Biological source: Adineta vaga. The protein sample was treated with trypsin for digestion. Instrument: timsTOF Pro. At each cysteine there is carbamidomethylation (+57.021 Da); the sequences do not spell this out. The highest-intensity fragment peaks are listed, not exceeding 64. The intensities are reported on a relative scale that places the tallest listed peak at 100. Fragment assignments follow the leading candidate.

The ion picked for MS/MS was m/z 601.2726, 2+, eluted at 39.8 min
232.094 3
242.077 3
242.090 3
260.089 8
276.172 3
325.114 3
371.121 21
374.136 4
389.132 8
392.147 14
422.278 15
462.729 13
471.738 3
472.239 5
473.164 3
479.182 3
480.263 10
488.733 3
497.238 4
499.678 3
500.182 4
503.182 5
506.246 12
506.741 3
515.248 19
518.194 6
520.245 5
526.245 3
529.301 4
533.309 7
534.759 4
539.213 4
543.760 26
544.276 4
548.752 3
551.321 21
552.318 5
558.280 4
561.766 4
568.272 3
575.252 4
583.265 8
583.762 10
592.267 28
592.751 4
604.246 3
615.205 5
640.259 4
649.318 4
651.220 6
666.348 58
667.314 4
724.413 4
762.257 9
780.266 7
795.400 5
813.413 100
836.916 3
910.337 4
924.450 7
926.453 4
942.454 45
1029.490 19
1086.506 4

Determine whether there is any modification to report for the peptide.
None to report.

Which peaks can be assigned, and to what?
a3 at 232.094 | b3-H2O at 242.077 | b3 at 260.089 | internal-FK at 276.172 | b4-H2O at 371.121 | internal-EFD-H2O at 374.136 | b4 at 389.132 | internal-EFD at 392.147 | y3 at 422.278 | y7-H2O++ at 462.729 | y7++ at 471.738 | y8-H2O++ at 506.246 | y8-NH3++ at 506.741 | y8++ at 515.248 | b5-H2O at 518.194 | internal-DEFK at 520.245 | y4-H2O at 533.309 | y9-H2O++ at 534.759 | internal-FDEF at 539.213 | y9++ at 543.760 | y4 at 551.321 | p-H2O++ at 592.267 | p-NH3++ at 592.751 | y5-NH3 at 649.318 | b6 at 651.220 | y5 at 666.348 | b7-H2O at 762.257 | b7 at 780.266 | y6-H2O at 795.400 | y6 at 813.413 | y7-H2O at 924.450 | y7 at 942.454 | y8 at 1029.490 | y9 at 1086.506

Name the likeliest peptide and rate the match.
DGSEFDEFKK
Est. probability: 0.99

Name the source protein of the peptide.
Small ribosomal subunit protein uS10 (EDS130_LOCUS323, A0A813MK69, Adineta ricciae), residues 446 to 455; it is shared, with other genes numbering 2.

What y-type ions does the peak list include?
y3, y4, y5, y6, y7, y8 and y9.